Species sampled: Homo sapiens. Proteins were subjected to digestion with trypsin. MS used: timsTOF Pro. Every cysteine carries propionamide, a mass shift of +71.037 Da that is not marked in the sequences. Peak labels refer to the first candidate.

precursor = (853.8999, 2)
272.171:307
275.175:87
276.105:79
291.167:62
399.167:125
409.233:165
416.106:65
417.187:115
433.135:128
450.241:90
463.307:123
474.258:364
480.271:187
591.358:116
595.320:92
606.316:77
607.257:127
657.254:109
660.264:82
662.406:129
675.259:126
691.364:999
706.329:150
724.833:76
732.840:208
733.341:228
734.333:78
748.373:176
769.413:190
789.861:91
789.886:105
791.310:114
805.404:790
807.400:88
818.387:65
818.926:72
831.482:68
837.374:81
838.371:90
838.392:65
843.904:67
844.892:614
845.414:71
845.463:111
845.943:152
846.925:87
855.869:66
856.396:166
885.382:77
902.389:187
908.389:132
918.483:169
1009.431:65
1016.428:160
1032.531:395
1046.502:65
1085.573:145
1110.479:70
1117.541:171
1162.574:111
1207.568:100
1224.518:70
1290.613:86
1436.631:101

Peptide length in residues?
Peptide length = 14 residues.

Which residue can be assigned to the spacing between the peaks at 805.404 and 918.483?
The interval measures 113.079 and matches leucine or isoleucine (L/I), residue mass 113.084.

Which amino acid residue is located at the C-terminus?
R (arginine).

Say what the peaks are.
{"272.171": "y2 +PR", "409.233": "y3 +H", "480.271": "y4 +A", "691.364": "y6 +PN", "805.404": "y7 +N", "918.483": "y8 +L", "1032.531": "y9 +N", "1290.613": "y11 +EE", "732.840": "y12(2+) +C", "417.187": "b3 +ELC", "675.259": "b5 +EE", "902.389": "b7 +NL", "1016.428": "b8 +N", "399.167": "b3-H2O", "657.254": "b5-H2O", "885.382": "b7-NH3", "844.892": "p-H2O(2+)", "433.135": "int CEE", "733.341": "y12(2+) 13C"}

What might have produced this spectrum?
ELCEENLNPNAHPR
Confidence in the match: 99%

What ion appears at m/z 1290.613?
m/z 1290.613 is assigned as y11, that is, the last 11 residues (EENLNPNAHPR), charge 1+.

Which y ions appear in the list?
y2, y3, y4, y6, y7, y8, y9, y11 and y12.

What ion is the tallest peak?
That peak, m/z 691.364, is y6: the last 6 residues (PNAHPR), charge 1+.

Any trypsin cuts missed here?
No.